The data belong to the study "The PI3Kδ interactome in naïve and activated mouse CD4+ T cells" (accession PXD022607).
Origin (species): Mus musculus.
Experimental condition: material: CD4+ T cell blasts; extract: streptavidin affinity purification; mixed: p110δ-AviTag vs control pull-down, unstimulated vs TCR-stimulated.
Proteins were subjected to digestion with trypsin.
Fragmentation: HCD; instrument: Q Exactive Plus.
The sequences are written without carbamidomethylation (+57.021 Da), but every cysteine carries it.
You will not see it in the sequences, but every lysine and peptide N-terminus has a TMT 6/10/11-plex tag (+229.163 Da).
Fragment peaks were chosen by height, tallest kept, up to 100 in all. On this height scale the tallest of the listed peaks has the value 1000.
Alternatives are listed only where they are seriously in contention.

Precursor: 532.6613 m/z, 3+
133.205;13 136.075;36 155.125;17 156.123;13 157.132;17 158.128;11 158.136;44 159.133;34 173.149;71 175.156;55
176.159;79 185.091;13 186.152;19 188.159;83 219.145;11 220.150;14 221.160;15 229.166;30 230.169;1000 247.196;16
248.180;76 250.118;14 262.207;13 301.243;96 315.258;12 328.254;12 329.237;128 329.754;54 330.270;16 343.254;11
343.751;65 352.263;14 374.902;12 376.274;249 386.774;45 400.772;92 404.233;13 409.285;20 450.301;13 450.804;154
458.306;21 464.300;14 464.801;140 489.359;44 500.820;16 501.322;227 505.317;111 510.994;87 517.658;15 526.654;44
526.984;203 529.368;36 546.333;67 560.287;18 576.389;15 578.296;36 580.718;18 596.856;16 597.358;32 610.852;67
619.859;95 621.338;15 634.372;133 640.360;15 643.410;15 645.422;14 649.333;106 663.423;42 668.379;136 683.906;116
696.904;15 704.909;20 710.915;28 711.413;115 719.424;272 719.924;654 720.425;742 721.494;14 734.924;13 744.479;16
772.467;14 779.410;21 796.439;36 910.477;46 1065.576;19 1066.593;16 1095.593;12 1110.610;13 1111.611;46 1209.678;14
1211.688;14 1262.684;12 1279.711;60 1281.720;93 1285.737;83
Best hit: VKNQYEK
P(correct): 0.99
PTMs: only the fixed ones
Chemical formula: C64[13C]12H125N14[15N]3O19
Theoretical neutral mass: 1594.9651 Da
Precursor mass error: -1.9 ppm
Intensity explained: 38%
Bond coverage: 6 of 6
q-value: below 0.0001
Source protein: Eukaryotic translation initiation factor 5B (Eif5b, Q05D44)
Species: Mus musculus
Neutral mass: 1594.962 Da
Residues whose order the peaks leave open: none
Peak identities: {"y1": 376.274, "y2": 505.317, "y3": 668.379, "y4": 796.439, "y5": 910.477, "y6(2+)": 634.372, "b1": 329.237, "b2(2+)": 343.751, "b3(2+)": 400.772, "b4(2+)": 464.801, "b5(2+)": 546.333, "b6(2+)": 610.852, "y4-NH3": 779.410, "a1": 301.243, "prec-H2O(3+)": 526.654, "prec-NH3(3+)": 526.984, "immonium Y": 136.075, "cleaved tag": 230.169}